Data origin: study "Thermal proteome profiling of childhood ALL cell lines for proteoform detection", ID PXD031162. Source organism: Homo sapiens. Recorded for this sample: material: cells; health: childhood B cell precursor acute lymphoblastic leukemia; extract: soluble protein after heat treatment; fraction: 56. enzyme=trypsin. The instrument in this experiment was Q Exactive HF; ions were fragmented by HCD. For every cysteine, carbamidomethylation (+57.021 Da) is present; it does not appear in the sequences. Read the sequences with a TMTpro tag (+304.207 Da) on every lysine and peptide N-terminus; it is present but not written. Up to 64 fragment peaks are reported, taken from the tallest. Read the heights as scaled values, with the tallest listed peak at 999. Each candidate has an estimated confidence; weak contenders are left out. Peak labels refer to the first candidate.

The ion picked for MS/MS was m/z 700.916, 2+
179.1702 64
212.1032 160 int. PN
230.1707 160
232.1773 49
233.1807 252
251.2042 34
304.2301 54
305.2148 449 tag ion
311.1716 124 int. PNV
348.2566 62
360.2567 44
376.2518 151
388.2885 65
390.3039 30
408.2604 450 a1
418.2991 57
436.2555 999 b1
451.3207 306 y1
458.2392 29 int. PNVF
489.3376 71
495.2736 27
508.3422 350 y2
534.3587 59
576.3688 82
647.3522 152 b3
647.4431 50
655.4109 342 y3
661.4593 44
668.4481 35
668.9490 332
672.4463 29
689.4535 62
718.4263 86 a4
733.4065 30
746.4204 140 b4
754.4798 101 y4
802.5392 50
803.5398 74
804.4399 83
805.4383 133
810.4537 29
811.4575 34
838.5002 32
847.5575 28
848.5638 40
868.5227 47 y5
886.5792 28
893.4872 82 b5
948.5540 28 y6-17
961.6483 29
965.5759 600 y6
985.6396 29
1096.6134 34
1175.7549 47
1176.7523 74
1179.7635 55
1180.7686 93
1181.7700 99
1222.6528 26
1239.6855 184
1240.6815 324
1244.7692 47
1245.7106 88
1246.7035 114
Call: MPNVFGK
How sure: 0.99
Modified residues: only the fixed ones | Molecular formula: C52[13C]14H107N11[15N]4O15S | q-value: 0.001 | From protein: EH domain-containing protein 1 (EHD1, Q9H4M9) | Location: 318-324 | Observed mass: 1399.817 Da | Peptide ends: one end was not made by the enzyme | Order taken from the database: none